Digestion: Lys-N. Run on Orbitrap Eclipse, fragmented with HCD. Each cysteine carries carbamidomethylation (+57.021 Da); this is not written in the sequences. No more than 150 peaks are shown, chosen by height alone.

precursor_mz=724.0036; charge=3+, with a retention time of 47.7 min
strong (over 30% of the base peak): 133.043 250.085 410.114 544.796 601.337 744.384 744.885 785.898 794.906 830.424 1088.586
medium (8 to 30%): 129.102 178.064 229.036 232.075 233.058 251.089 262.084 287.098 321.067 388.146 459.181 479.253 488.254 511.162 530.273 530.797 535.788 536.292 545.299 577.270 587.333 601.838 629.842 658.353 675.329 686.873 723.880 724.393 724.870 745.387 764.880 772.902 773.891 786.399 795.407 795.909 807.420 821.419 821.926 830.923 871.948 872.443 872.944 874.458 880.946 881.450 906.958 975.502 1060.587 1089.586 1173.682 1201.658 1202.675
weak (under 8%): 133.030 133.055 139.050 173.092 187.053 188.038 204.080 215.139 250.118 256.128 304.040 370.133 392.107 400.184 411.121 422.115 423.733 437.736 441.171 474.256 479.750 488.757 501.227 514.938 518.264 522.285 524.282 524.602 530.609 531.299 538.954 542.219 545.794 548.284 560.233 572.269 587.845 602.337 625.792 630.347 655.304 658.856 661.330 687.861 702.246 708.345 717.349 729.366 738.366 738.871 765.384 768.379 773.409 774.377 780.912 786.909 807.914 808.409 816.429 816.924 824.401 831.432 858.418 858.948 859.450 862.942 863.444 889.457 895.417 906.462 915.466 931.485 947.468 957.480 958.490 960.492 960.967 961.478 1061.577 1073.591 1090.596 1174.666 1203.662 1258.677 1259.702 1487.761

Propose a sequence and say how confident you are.
KATSRGCITIIGGGDTATCCA
Reliability: 0.99

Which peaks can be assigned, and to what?
133.043 is Imm-C(cam) | 173.092 is int. AT | 215.139 is int. IT | 232.075 is y2-H2O | 250.085 is y2 | 251.089 is y2 isotope | 262.084 is int. TC | 287.098 is int. GGGD | 321.067 is int. CC | 392.107 is y3-H2O | 410.114 is y3 | 411.121 is y3 isotope | 422.115 is int. TCC | 437.736 is b8++ | 479.253 is b9-H2O++ | 488.254 is b9++ | 488.757 is b9++ isotope | 511.162 is y4 | 535.788 is b10-H2O++ | 536.292 is b10-H2O++ isotope | 544.796 is b10++ | 545.299 is b10++ isotope | 601.337 is b6 | 602.337 is b6 isotope | 629.842 is b12++ | 630.347 is b12++ isotope | 658.353 is b13++ | 658.856 is b13++ isotope | 686.873 is b14++ | 744.384 is b15++ | 744.885 is b15++ isotope | 745.387 is b15++ 2nd isotope | 785.898 is b16-H2O++ | 786.399 is b16-H2O++ isotope | 794.906 is b16++ | 795.407 is b16++ isotope | 795.909 is b16++ 2nd isotope | 821.419 is b17-H2O++ | 821.926 is b17-H2O++ isotope | 830.424 is b17++ | 830.923 is b17++ isotope | 871.948 is b18-H2O++ | 872.443 is b18-H2O++ isotope | 872.944 is b18-H2O++ 2nd isotope | 874.458 is b8 | 880.946 is b18++ | 881.450 is b18++ isotope | 957.480 is b9-H2O | 958.490 is b9-H2O isotope | 960.967 is b19++ | 975.502 is b9 | 1060.587 is a10 | 1088.586 is b10 | 1089.586 is b10 isotope | 1090.596 is b10 2nd isotope | 1201.658 is b11 | 1258.677 is b12 | 1487.761 is b15